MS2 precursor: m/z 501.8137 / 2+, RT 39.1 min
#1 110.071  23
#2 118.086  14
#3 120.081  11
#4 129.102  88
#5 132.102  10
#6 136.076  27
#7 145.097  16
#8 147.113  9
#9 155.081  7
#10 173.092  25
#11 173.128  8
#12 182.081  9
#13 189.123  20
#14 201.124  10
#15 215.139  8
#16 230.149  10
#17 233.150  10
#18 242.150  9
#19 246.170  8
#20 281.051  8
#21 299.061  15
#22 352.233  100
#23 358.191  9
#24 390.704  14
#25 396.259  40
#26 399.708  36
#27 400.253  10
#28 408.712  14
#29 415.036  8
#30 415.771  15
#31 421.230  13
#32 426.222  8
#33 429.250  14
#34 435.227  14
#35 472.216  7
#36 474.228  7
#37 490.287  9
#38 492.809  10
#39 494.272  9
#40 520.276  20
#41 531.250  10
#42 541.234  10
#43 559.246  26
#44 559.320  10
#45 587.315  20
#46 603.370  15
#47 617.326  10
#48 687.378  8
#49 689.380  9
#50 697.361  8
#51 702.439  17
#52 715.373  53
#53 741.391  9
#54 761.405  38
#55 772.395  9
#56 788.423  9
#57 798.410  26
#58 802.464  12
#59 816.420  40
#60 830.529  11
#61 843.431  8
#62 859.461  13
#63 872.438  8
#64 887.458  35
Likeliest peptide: ATKVIKETL (90%)
Modified residues: none
Chemical formula: C45H83N11O14
Calculated mass: 1001.6121 Da
Mass error: +0.7 ppm
Residues whose order the peaks leave open: A1-T2, K6-E7
Labelled peaks:
#1 110.071  23 none
#2 118.086  14 none
#3 120.081  11 none
#4 129.102  88 none
#5 132.102  10 y1
#6 136.076  27 none
#7 145.097  16 a2
#8 147.113  9 none
#9 155.081  7 b2-H2O
#10 173.092  25 b2
#11 173.128  8 none
#12 182.081  9 none
#13 189.123  20 none
#14 201.124  10 none
#15 215.139  8 y2-H2O
#16 230.149  10 none
#17 233.150  10 y2
#18 242.150  9 none
#19 246.170  8 none
#20 281.051  8 none
#21 299.061  15 none
#22 352.233  100 none
#23 358.191  9 none
#24 390.704  14 none
#25 396.259  40 none
#26 399.708  36 none
#27 400.253  10 b4
#28 408.712  14 none
#29 415.036  8 none
#30 415.771  15 y7²⁺
#31 421.230  13 none
#32 426.222  8 none
#33 429.250  14 none
#34 435.227  14 none
#35 472.216  7 none
#36 474.228  7 none
#37 490.287  9 y4
#38 492.809  10 precursor-H2O²⁺
#39 494.272  9 none
#40 520.276  20 none
#41 531.250  10 none
#42 541.234  10 none
#43 559.246  26 none
#44 559.320  10 none
#45 587.315  20 none
#46 603.370  15 y5
#47 617.326  10 none
#48 687.378  8 none
#49 689.380  9 none
#50 697.361  8 none
#51 702.439  17 y6
#52 715.373  53 none
#53 741.391  9 none
#54 761.405  38 none
#55 772.395  9 none
#56 788.423  9 none
#57 798.410  26 none
#58 802.464  12 none
#59 816.420  40 none
#60 830.529  11 y7
#61 843.431  8 none
#62 859.461  13 none
#63 872.438  8 none
#64 887.458  35 none

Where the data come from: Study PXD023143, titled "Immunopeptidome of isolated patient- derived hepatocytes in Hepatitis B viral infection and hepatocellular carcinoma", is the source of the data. The sample originates from Homo sapiens. Sample conditions: extract: HLA-I bound peptides (immunoprecipitation). Data were acquired on peptides that had not been treated with a protease. The fragmentation method was HCD, and the measurements were made on Orbitrap Fusion Lumos.